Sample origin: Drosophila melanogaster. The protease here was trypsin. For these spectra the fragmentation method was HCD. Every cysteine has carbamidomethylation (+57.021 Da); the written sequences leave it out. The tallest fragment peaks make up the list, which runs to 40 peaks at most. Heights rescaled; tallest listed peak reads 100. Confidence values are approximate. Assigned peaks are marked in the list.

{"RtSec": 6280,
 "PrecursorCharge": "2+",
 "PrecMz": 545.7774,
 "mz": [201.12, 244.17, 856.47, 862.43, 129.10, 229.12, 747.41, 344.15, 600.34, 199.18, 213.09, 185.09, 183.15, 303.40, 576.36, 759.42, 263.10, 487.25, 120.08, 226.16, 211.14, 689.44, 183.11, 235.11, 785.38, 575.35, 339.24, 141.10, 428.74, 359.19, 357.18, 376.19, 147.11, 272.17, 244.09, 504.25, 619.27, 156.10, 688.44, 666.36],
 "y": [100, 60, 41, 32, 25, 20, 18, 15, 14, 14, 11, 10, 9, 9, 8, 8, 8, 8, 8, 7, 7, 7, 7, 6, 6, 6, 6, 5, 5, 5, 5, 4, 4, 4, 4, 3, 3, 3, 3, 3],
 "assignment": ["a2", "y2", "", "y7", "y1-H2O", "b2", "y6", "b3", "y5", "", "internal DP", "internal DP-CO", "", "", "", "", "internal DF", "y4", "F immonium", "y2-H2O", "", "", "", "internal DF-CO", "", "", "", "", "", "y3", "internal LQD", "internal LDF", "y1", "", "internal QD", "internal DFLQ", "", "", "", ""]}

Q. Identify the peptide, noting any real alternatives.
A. DLDFLQDPK, probability 99%